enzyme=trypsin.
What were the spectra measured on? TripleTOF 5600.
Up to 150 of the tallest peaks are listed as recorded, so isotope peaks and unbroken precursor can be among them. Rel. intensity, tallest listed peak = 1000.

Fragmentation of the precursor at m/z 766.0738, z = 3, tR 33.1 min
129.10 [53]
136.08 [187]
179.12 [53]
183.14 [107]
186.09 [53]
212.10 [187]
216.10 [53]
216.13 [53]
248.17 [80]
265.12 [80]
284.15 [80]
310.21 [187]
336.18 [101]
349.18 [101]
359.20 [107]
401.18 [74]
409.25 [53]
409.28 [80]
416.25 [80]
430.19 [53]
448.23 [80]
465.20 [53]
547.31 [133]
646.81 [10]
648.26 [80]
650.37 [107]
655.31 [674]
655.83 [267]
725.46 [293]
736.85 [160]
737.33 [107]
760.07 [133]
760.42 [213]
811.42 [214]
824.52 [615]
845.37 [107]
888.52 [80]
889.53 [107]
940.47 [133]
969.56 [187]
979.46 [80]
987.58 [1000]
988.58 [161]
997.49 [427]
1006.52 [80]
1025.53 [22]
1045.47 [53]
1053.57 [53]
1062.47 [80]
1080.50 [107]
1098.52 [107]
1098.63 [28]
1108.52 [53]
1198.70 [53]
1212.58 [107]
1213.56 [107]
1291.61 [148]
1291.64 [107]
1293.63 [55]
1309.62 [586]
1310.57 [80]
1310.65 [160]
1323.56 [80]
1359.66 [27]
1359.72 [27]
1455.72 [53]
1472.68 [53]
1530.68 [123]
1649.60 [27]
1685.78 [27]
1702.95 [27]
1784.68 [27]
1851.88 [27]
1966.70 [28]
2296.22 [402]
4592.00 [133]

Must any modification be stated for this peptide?
No, there is none to report.

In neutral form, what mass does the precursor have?
2295.200 Da = 3 × (m/z − 1.00728).

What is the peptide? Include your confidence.
1. VTSKPIVVYPNTGETYVAETK, probability 99%

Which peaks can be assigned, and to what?
* 248.17 = y2
* 448.23 = y4
* 547.31 = y5
* 811.42 = y7
* 940.47 = y8
* 997.49 = y9
* 1098.52 = y10
* 1212.58 = y11
* 1309.62 = y12
* 655.31 = y12^2
* 1472.68 = y13
* 736.85 = y13^2
* 416.25 = b4
* 725.46 = b7
* 824.52 = b8
* 987.58 = b9
* 1198.70 = b11
* 650.37 = b12^2
* 129.10 = y1-H2O
* 359.20 = y3-H2O
* 979.46 = y9-H2O
* 1080.50 = y10-H2O
* 1291.61 = y12-H2O
* 646.81 = y12-NH3^2
* 969.56 = b9-H2O
* 760.07 = parent-H2O^3
* 2296.22 = parent
* 212.10 = internal PN
* 216.10 = internal NT
* 216.13 = internal SK
* 310.21 = internal PIV
* 409.28 = internal PIVV
* 136.08 = imm Y

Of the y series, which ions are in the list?
y2, y4, y5, y7, y8, y9, y10, y11, y12 and y13.